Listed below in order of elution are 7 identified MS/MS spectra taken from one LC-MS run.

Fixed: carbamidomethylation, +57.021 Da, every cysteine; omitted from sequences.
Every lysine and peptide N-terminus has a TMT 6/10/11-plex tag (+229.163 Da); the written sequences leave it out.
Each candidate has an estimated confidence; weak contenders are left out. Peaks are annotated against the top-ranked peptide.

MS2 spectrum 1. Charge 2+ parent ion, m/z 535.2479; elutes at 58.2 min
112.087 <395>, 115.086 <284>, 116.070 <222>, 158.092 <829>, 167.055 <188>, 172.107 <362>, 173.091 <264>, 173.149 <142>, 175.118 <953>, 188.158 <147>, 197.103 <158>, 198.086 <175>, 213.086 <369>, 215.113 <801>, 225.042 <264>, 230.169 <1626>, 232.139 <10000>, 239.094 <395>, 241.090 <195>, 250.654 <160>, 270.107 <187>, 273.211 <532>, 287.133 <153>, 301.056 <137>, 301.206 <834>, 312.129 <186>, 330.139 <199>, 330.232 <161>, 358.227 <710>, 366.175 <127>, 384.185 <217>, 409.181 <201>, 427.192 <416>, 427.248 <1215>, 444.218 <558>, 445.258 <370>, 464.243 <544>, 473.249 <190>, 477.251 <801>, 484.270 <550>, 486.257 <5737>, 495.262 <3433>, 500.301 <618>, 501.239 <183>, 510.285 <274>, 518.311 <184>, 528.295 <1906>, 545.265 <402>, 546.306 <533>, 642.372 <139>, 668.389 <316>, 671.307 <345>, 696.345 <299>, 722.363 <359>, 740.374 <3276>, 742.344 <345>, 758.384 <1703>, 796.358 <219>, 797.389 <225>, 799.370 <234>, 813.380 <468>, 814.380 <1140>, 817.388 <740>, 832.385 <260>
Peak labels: {"175.12": "y1", "232.14": "y2", "444.22": "y4", "545.27": "y5", "301.21": "b1", "358.23": "b2", "158.09": "y1-17", "215.11": "y2-17", "330.14": "y3-17", "427.19": "y4-17", "671.31": "y7-98", "427.25": "b3-98", "528.30": "b4-98", "740.37": "b6-98", "797.39": "b7-98", "273.21": "a1", "330.23": "a2", "486.26": "precursor-98(2+)", "213.09": "int PD", "270.11": "int PDG", "112.09": "imm. R-17", "230.17": "whole tag"}
Likeliest peptide: AGS(ph)TPDGR (confidence 0.90); alternatively AGST(ph)PDGR (confidence 0.05)
The doubt is over which residue is modified.
Mods: phosphorylation on S3; Chemical formula: C37[13C]4H70N12[15N]O18P; Calculated monoisotopic mass: 1068.4804 Da; Precursor mass error: +0.8 ppm; Bonds covered: 6 of 7; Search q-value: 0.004; Residues the ladder does not order: P5-D6

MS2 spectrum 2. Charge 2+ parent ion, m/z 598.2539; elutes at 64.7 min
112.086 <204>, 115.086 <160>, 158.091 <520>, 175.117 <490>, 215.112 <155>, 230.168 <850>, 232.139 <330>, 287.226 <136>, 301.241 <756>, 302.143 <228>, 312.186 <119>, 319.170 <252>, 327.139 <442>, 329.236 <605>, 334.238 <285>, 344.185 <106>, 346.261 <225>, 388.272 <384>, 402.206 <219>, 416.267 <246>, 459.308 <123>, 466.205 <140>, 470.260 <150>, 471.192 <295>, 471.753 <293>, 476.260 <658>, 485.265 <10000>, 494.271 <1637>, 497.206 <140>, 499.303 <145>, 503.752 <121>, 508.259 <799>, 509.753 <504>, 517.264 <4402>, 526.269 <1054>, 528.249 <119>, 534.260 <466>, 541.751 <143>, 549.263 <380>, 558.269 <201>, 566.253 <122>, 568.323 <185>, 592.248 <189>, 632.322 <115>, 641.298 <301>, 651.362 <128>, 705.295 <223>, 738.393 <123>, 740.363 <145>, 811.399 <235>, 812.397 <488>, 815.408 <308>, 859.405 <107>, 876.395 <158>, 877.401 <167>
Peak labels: {"175.12": "y1", "232.14": "y2", "319.17": "y3", "466.21": "y4", "329.24": "b1", "416.27": "b2", "158.09": "y1-17", "215.11": "y2-17", "302.14": "y3-17", "402.21": "y4-64", "499.30": "b3-64", "632.32": "b4-98", "301.24": "a1", "388.27": "a2", "549.26": "precursor-98(2+)", "566.25": "precursor-64(2+)", "112.09": "imm. R-17", "230.17": "whole tag"}
Likeliest peptide: VSM(ox)S(ph)M(ox)SGR (confidence 0.85); alternatively something unlisted (confidence 0.15)
Mods: oxidation on M3, phosphorylation on S4 and oxidation on M5; Chemical formula: C40[13C]4H80N12[15N]O19PS2; Calculated monoisotopic mass: 1194.4977 Da; Precursor mass error: -3.7 ppm; Bonds covered: 6 of 7; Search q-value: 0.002; Residues the ladder does not order: M3-S4

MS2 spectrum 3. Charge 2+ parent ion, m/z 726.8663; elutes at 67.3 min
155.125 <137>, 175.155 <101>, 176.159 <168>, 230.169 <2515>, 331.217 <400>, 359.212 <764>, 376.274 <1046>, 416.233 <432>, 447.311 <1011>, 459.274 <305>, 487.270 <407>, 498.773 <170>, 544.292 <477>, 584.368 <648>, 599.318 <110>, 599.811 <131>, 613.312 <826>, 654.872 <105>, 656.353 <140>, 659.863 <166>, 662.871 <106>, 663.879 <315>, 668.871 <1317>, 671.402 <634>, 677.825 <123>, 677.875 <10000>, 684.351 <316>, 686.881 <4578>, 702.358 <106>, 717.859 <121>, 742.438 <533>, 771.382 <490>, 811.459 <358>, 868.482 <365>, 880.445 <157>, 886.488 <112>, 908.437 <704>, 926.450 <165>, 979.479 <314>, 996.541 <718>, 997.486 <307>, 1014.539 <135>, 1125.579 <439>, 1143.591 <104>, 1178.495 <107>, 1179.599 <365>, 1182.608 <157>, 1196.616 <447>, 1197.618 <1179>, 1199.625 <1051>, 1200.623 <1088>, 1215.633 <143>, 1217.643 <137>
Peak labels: {"376.27": "y1", "447.31": "y2", "584.37": "y3", "671.40": "y4", "742.44": "y5", "359.21": "b1", "416.23": "b2", "487.27": "b3", "544.29": "b4", "811.46": "y6-98", "868.48": "y7-98", "996.54": "y9-98", "498.77": "y9-98(2+)", "613.31": "b5-98", "684.35": "b6-98", "771.38": "b7-98", "908.44": "b8-98", "979.48": "b9-98", "331.22": "a1", "459.27": "a3", "677.88": "precursor-98(2+)", "717.86": "precursor-18(2+)", "230.17": "whole tag"}
Likeliest peptide: EGAGS(ph)ASHAK (confidence 0.98)
Mods: phosphorylation on S5; Chemical formula: C52[13C]8H100N15[15N]2O22P; Calculated monoisotopic mass: 1451.7176 Da; Precursor mass error: +0.3 ppm; Bonds covered: 9 of 9; Residues the ladder does not order: none

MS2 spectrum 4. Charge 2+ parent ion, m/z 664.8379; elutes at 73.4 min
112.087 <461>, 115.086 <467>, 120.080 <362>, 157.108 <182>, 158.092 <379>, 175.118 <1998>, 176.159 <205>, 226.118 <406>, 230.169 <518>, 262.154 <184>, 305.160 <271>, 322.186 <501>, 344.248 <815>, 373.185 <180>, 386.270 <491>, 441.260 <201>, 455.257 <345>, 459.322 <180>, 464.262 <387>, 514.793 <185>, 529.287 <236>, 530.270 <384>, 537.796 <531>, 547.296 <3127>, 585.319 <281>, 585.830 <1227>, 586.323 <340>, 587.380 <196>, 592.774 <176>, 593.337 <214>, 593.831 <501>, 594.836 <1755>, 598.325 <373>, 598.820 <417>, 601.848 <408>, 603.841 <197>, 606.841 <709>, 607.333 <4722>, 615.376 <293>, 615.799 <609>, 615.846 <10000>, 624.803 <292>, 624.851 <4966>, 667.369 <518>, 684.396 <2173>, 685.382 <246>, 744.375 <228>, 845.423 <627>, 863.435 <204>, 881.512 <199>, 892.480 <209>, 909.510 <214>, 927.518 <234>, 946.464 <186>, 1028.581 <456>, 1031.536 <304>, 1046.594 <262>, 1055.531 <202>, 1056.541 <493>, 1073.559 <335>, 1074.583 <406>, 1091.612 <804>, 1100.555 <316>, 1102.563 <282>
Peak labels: {"175.12": "y1", "322.19": "y2", "547.30": "y4", "386.27": "b1", "615.38": "b3", "157.11": "y1-18", "158.09": "y1-17", "305.16": "y2-17", "529.29": "y4-18", "530.27": "y4-17", "744.38": "y6-98", "845.42": "y7-98", "684.40": "b4-98", "909.51": "b6-98", "455.26": "b6-98(2+)", "459.32": "a2", "587.38": "a3", "615.85": "precursor-98(2+)", "226.12": "int PQ", "373.19": "int PQF", "112.09": "imm. R-17", "120.08": "imm. F", "230.17": "whole tag"}
Likeliest peptide: RTQS(ph)PQFR (confidence 0.98)
Mods: phosphorylation on S4; Chemical formula: C51[13C]4H91N17[15N]O18P; Calculated monoisotopic mass: 1327.6601 Da; Precursor mass error: +0.9 ppm; Bonds covered: 5 of 7; Residues the ladder does not order: T2-Q3, P5-Q6

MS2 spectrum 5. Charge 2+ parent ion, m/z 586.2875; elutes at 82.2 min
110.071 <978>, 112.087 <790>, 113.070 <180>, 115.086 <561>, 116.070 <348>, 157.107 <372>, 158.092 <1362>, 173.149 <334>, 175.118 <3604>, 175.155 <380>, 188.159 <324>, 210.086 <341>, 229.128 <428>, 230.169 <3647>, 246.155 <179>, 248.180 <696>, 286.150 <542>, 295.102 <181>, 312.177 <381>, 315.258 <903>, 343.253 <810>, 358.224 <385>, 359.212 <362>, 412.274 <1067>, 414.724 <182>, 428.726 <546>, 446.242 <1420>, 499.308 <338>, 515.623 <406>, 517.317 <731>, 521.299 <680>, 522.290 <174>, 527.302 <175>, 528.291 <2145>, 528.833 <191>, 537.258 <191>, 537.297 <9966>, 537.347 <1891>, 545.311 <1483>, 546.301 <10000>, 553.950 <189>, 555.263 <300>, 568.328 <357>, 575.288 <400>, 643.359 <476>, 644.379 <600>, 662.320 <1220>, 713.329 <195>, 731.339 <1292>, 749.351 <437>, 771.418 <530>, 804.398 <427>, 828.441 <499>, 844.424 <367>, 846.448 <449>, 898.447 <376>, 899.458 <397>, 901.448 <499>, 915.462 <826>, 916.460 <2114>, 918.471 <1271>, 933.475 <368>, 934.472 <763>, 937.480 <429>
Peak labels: {"175.12": "y1", "246.16": "y2", "575.29": "y6", "662.32": "y7", "343.25": "b1", "157.11": "y1-18", "158.09": "y1-17", "229.13": "y2-17", "286.15": "y3-17", "731.34": "y8-98", "412.27": "b2-98", "499.31": "b3-98", "643.36": "b5-98", "771.42": "b6-98", "828.44": "b7-98", "315.26": "a1", "537.30": "precursor-98(2+)", "112.09": "imm. R-17", "230.17": "whole tag"}
Likeliest peptide: LS(ph)SSGQGAR (confidence 0.98)
Mods: phosphorylation on S2; Chemical formula: C41[13C]4H80N14[15N]O19P; Calculated monoisotopic mass: 1170.5597 Da; Precursor mass error: +0.6 ppm; Bonds covered: 5 of 8; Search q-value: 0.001; Residues the ladder does not order: S4-G7

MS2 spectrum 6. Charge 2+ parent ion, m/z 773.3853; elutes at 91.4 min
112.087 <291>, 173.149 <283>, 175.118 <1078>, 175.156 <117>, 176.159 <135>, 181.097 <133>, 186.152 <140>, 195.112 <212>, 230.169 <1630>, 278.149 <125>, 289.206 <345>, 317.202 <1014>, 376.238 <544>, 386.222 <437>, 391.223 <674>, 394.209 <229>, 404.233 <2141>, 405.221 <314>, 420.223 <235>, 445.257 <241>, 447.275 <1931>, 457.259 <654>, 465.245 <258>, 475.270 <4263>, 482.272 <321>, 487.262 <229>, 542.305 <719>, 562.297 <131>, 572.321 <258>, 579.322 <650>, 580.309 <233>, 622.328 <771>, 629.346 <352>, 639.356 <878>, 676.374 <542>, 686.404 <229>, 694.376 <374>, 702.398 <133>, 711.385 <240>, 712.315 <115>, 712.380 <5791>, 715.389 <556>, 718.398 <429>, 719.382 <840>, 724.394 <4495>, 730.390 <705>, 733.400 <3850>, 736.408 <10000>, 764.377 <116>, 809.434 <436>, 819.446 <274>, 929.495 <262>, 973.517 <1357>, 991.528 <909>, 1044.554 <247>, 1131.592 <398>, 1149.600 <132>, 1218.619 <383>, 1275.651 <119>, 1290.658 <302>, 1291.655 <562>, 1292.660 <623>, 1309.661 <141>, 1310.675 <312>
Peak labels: {"175.12": "y1", "542.31": "y6", "639.36": "y7", "736.41": "y8", "317.20": "b1", "404.23": "b2", "475.27": "b3", "572.32": "b4", "629.35": "b5", "622.33": "y7-17", "719.38": "y8-17", "819.45": "y9-98", "973.52": "y11-98", "487.26": "y11-98(2+)", "1044.55": "y12-98", "386.22": "b2-18", "457.26": "b3-18", "712.38": "b6-98", "809.43": "b7-98", "1131.59": "b11-98", "289.21": "a1", "376.24": "a2", "447.28": "a3", "724.39": "precursor-98(2+)", "764.38": "precursor-18(2+)", "195.11": "int PP", "394.21": "int PPGAA", "420.22": "int PPPGA", "465.25": "int PPGAAA", "112.09": "imm. R-17", "230.17": "whole tag"}
Likeliest peptide: SSAPGT(ph)PPPGAAAR (confidence 0.99)
Mods: phosphorylation on T6; Chemical formula: C60[13C]4H106N18[15N]O23P; Calculated monoisotopic mass: 1544.7551 Da; Precursor mass error: +0.6 ppm; Bonds covered: 9 of 13; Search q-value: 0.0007; Residues the ladder does not order: P9-A13

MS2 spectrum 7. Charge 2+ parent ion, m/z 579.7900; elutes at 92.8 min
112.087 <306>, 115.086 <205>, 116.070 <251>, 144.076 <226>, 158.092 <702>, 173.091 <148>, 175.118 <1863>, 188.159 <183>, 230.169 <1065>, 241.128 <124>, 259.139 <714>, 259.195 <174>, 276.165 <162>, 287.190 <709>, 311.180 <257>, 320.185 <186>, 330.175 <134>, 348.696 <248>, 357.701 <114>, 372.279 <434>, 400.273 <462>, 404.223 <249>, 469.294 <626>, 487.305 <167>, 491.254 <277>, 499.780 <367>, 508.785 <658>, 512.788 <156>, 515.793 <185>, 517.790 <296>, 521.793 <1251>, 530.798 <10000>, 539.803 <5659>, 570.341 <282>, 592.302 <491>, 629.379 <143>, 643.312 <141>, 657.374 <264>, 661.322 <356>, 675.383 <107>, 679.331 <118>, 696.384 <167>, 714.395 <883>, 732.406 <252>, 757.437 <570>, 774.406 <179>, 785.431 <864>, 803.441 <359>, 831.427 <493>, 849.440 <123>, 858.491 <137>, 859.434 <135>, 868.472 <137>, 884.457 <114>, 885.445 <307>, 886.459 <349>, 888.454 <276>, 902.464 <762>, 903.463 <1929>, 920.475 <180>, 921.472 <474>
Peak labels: {"175.12": "y1", "276.17": "y2", "404.22": "y4", "491.25": "y5", "592.30": "y6", "287.19": "b1", "400.27": "b2", "158.09": "y1-17", "259.14": "y2-17", "330.18": "y3-17", "661.32": "y7-98", "774.41": "y8-98", "469.29": "b3-98", "570.34": "b4-98", "657.37": "b5-98", "714.40": "b6-98", "785.43": "b7-98", "259.20": "a1", "372.28": "a2", "530.80": "precursor-98(2+)", "173.09": "int AT", "112.09": "imm. R-17", "230.17": "whole tag"}
Likeliest peptide: GLS(ph)TSGATR (confidence 0.90); alternatively GLST(ph)SGATR (confidence 0.05)
The doubt is over which residue is modified.
Mods: phosphorylation on S3; Chemical formula: C41[13C]4H81N13[15N]O19P; Calculated monoisotopic mass: 1157.5645 Da; Precursor mass error: +0.9 ppm; Bonds covered: 7 of 8; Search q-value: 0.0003; Residues the ladder does not order: G6-A7

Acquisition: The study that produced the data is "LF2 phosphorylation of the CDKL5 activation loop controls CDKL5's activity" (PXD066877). The sample analysed here came from Chlamydomonas reinhardtii. The study asks how the kinase CDKL5 (LF5) is activated by LF2 and how its loss changes cilia in Chlamydomonas. Purified flagella from wild type and lf5 mutant cells, along with CDKL5 mutant and rescued strains, were compared by TMT-labelled proteomics and phosphoproteomics. Each run holds a TMT mix of several strains. Sample details: method: TMT 6-plex, Q Exactive Plus. The digestion used trypsin. Ion dissociation was performed by HCD.